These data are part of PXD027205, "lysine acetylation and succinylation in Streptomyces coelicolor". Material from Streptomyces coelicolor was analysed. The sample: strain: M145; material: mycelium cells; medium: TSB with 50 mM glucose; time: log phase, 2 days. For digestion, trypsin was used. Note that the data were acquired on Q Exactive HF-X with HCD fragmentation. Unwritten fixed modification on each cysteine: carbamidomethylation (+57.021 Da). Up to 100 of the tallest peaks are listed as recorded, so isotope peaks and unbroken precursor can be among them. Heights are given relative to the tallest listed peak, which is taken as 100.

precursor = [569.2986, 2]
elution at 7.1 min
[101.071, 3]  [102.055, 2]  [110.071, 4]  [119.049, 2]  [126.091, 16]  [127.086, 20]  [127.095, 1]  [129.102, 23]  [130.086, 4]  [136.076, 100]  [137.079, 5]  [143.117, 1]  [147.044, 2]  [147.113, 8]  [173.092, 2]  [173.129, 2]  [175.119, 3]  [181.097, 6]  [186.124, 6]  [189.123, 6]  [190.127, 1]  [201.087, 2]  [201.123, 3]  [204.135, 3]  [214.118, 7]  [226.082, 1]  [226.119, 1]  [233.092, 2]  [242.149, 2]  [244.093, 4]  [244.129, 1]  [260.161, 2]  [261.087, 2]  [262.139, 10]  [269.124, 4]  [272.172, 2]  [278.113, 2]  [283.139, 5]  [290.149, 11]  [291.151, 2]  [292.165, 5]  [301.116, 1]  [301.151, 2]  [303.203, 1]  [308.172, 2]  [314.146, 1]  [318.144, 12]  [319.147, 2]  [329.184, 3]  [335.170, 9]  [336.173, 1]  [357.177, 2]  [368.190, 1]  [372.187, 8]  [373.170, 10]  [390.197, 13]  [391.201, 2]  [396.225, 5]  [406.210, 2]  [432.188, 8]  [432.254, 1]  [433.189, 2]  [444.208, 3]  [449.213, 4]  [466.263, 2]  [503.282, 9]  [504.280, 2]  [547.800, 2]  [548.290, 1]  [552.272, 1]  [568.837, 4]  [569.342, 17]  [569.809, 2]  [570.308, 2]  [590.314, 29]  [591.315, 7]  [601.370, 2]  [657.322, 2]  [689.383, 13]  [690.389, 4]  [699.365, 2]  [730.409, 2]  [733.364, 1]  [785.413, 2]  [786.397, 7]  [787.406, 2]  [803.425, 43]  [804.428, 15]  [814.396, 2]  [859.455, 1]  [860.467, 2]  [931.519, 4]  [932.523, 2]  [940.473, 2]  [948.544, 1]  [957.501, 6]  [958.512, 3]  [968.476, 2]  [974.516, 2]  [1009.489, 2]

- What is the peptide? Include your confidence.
  YK(carb)NVSIQDK
Certainty: 0.90

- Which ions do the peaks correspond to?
  - 101.071: imm(Q)
- 129.102: y1-H2O
- 130.086: y1-NH3
- 136.076: imm(Y)
- 137.079: imm(Y) 13C
- 147.113: y1
- 173.129: SI-CO internal
- 186.124: NV-CO internal
- 201.123: SI internal
- 214.118: NV internal
- 242.149: IQ internal
- 244.093: QD internal
- 244.129: y2-H2O
- 262.139: y2
- 283.139: NVS-H2O internal
- 301.151: NVS internal
- 318.144: b2-NH3
- 319.147: b2-NH3 13C
- 329.184: SIQ internal
- 335.170: b2
- 336.173: b2 13C
- 357.177: IQD internal
- 372.187: y3-H2O
- 373.170: y3-NH3
- 390.197: y3
- 391.201: y3 13C
- 432.188: b3-NH3
- 433.189: b3-NH3 13C
- 444.208: SIQD internal
- 449.213: b3
- 503.282: y4
- 504.280: y4 13C
- 590.314: y5
- 591.315: y5 13C
- 689.383: y6
- 690.389: y6 13C
- 785.413: y7-H2O
- 786.397: y7-NH3
- 787.406: y7-NH3 13C
- 803.425: y7
- 804.428: y7 13C
- 957.501: y8-NH3
- 958.512: y8-NH3 13C
- 974.516: y8

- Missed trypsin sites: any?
  No site was missed.